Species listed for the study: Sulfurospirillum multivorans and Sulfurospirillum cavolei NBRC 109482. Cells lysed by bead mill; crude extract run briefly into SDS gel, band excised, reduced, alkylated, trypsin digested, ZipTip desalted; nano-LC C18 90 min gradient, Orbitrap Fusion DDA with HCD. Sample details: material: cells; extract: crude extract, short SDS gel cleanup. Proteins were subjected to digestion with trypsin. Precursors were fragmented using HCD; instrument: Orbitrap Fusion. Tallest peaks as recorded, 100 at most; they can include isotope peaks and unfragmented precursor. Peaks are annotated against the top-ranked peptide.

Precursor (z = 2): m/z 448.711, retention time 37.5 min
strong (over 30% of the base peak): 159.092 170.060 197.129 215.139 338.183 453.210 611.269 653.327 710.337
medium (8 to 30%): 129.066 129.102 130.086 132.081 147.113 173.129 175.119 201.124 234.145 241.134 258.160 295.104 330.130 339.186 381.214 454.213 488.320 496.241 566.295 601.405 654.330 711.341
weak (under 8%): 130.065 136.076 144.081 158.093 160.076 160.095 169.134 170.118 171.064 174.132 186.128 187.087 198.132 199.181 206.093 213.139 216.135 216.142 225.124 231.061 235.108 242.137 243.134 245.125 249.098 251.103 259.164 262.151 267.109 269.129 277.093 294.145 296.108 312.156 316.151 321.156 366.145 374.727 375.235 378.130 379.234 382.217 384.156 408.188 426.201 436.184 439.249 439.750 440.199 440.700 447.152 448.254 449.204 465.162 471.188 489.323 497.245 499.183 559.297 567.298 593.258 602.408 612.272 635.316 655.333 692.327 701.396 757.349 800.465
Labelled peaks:
  147.113 y1
  234.145 y2
  381.214 y3
  496.241 y4
  611.269 y5
  710.337 y6
  129.102 y1-H2O
  130.086 y1-NH3
  216.135 y2-H2O
  593.258 y5-H2O
  692.327 y6-H2O
  258.160 a2
  440.199 precursor-NH3^2
  330.130 internal VDD
  378.130 internal DDF
  465.162 internal DDFS
  159.092 imm W
  160.095 imm W isotope
  259.164 a2 isotope
  382.217 y3 isotope
  440.700 precursor-NH3^2 isotope
  497.245 y4 isotope
  612.272 y5 isotope
  711.341 y6 isotope
Leading candidate: WVDDFSK - very strong, 99%
Mods: none; Bond coverage: 6 of 6; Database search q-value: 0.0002; Precursor neutral mass: 895.407 Da; Residues the ladder does not order: none